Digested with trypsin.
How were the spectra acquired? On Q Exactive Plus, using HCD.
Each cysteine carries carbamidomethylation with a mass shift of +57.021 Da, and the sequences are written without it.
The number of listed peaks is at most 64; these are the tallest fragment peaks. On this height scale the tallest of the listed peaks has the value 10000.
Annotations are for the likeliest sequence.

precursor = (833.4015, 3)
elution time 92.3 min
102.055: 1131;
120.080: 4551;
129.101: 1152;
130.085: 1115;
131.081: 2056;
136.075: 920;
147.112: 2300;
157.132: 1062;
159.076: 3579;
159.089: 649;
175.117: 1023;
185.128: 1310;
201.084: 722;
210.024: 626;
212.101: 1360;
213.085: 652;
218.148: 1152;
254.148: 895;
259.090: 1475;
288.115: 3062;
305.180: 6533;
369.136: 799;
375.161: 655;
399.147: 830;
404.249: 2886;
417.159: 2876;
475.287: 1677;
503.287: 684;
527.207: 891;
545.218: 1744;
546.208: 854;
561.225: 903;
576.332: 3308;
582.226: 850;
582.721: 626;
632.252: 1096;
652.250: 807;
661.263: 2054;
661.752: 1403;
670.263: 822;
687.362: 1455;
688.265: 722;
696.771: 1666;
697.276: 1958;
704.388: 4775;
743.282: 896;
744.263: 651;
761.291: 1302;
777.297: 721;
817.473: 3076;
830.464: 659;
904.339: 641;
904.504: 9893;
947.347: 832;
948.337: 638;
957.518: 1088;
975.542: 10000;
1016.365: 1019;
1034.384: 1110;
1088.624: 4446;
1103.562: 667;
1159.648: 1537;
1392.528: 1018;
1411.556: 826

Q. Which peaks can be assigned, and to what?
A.
147.11 → y_1 +K
218.15 → y_2 +A
305.18 → y_3 +S
404.25 → y_4 +V
475.29 → y_5 +A
576.33 → y_6 +T
704.39 → y_7 +Q
817.47 → y_8 +L
904.50 → y_9 +S
975.54 → y_10 +A
1088.62 → y_11 +L
159.08 → b_2 +SA
288.12 → b_3 +E
417.16 → b_4 +E
545.22 → b_5 +Q
632.25 → b_6 +S
761.29 → b_7 +E
947.35 → b_9 +AD
1034.38 → b_10 +S
129.10 → y_1-H2O
130.09 → y_1-NH3
687.36 → y_7-NH3
399.15 → b_4-H2O
527.21 → b_5-H2O
743.28 → b_7-H2O
744.26 → b_7-NH3
1016.37 → b_10-H2O
131.08 → a_2
157.13 → int(AL-CO)
185.13 → int(AL)
201.08 → int(AE)
259.09 → int(EE)
102.06 → immonium E
120.08 → immonium F

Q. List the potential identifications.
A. SAEEQSEADSFGTALASLQTAVSAK
How sure: 0.99

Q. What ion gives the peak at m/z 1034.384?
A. The peak at m/z 1034.384 is b_10: the first 10 residues (SAEEQSEADS), charge 1+.

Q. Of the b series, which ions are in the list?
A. b2, b3, b4, b5, b6, b7, b9 and b10.

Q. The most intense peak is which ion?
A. The identity of the m/z 975.542 peak is y_10: the last 10 residues (ASLQTAVSAK), charge 1+.